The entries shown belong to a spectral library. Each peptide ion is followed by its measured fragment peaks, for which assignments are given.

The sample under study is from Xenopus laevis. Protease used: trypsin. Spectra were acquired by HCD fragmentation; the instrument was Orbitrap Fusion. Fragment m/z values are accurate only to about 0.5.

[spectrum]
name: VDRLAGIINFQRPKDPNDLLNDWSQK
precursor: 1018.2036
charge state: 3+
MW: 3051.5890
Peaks
862.6 ... 100 (b(15)^2),
1253.3 ... 54 (b(22)^2),
1012.3 ... 42 (precursor-H2O^3),
1329.6 ... 32 (y(11)),
1026.0 ... 27 (b(18)^2),
927.2 ... 20,
1003.5 ... 19 (y(8)),
947.0 ... 18 (y(24)^3),
692.4 ... 18 (b(12)^2),
969.5 ... 17,
362.2 ... 15 (y(3)),
882.8 ... 15,
1330.5 ... 15 (y(11) M+1),
863.4 ... 14,
968.4 ... 14 (y(16)-H2O^2 or b(17)^2),
371.1 ... 13 (b(3)),
548.1 ... 13 (y(4)),
1244.6 ... 13 (b(22)-NH3^2 or b(22)-H2O^2),
1254.4 ... 13,
855.0 ... 12,
1117.1 ... 12,
584.1 ... 11,
864.1 ... 11,
913.7 ... 10 (y(15)^2),
853.7 ... 10,
1182.2 ... 10,
964.1 ... 10,
1193.6 ... 10,
1125.8 ... 9,
1147.2 ... 9,
655.2 ... 8,
1236.3 ... 8,
746.1 ... 8,
1180.7 ... 8,
755.3 ... 7,
1205.3 ... 7,
744.3 ... 7,
1332.8 ... 7 (y(23)-H2O^2),
572.2 ... 7,
1394.6 ... 7,
549.4 ... 6,
643.5 ... 6,
791.0 ... 6,
1346.3 ... 6 (b(23)^2),
1227.3 ... 6,
777.2 ... 6 (y(6)),
1388.0 ... 6,
129.3 ... 5,
1432.6 ... 5,
672.6 ... 5,
1444.7 ... 5,
258.1 ... 5 (y(2)-NH3),
796.7 ... 5,
502.1 ... 5,
128.6 ... 5,
482.1 ... 5,
663.3 ... 5 (y(5)),
402.1 ... 5,
275.1 ... 5 (y(2)),
202.4 ... 5,
442.1 ... 5,
136.1 ... 5,
354.1 ... 5 (b(3)-NH3),
215.1 ... 5 (b(2))
Posterior probability: 99%

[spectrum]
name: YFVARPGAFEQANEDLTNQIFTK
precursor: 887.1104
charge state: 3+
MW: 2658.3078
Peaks
1146.2 ... 100,
1238.3 ... 49,
825.9 ... 38 (y(14)^2),
1203.2 ... 34,
185.1 ... 32,
256.2 ... 28,
1003.6 ... 26 (b(18)-H2O^2 or y(18)-NH3^2),
283.2 ... 26,
136.1 ... 25,
157.0 ... 24,
1060.5 ... 24,
311.1 ... 22 (b(2)),
802.3 ... 20,
1117.5 ... 20,
1138.3 ... 19,
395.1 ... 18 (y(3)),
129.1 ... 16 (y(1)-H2O),
882.5 ... 15,
1202.4 ... 14,
1059.8 ... 14,
637.3 ... 13 (b(5)),
1147.0 ... 12,
863.5 ... 12,
946.7 ... 11,
851.4 ... 11 (y(7)),
1175.0 ... 11 (y(21)^2),
1337.6 ... 10 (b(12)),
1079.5 ... 10 (y(9)),
956.4 ... 10,
1322.6 ... 10 (y(11)),
964.4 ... 9 (y(8)),
1137.3 ... 9,
147.1 ... 9 (y(1)),
1009.5 ... 9 (b(9)),
570.1 ... 9,
508.2 ... 9 (y(4)),
244.1 ... 8,
1239.0 ... 8,
226.1 ... 7,
1239.7 ... 7 (y(22)-H2O^2),
186.1 ... 7,
1323.5 ... 6 (y(11) M+1),
991.3 ... 6,
994.7 ... 6,
1208.6 ... 6 (y(10)),
957.3 ... 6,
791.4 ... 6 (b(7)),
764.1 ... 6,
1005.5 ... 6,
669.0 ... 6,
410.1 ... 5 (b(3)),
764.7 ... 5,
634.1 ... 5,
357.1 ... 5,
1393.7 ... 5 (y(12)),
242.2 ... 5,
201.2 ... 5,
644.1 ... 5,
1315.8 ... 5,
541.0 ... 5,
750.3 ... 5 (y(6)),
457.2 ... 4,
587.3 ... 4,
759.4 ... 4
Posterior probability: 99%